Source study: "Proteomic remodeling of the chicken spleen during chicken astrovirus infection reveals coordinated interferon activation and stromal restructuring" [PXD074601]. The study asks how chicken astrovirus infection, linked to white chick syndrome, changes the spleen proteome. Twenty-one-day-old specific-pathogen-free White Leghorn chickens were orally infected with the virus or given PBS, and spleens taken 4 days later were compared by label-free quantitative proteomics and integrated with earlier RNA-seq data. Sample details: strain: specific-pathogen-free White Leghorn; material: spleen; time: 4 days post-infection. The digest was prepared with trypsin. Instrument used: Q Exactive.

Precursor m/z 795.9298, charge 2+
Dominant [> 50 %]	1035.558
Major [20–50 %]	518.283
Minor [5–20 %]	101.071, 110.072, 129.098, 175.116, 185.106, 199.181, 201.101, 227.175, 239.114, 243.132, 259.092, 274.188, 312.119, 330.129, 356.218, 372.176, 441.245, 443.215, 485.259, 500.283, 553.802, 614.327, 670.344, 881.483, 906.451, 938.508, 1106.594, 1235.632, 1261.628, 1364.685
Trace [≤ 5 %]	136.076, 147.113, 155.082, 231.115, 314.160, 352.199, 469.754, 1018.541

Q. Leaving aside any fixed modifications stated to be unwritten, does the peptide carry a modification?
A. None to report.

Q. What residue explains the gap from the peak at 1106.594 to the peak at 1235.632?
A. The gap amounts to 129.038; the matching residue is glutamate (E) at residue mass 129.043.

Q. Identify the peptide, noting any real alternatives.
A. IIEEAPGPGINPEVR
Confidence: high, 99%

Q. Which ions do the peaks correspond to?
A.
ion	m/z
PG internal	155.082
y1	175.116
a2	199.181
b2	227.175
IE internal	243.132
EE internal	259.092
y2	274.188
EEA-18 internal	312.119
EEA internal	330.129
b3	356.218
IEE internal	372.176
y8^2	441.245
IEEA internal	443.215
y9^2	469.754
b4	485.259
y4	500.283
y10^2	518.283
y11^2	553.802
y5	614.327
y8	881.483
y9	938.508
y10-17	1018.541
y10	1035.558
y11	1106.594
y12	1235.632
y13	1364.685

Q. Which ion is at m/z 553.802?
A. m/z 553.802 is due to y11^2, that is, the last 11 residues (APGPGINPEVR), charge 2+.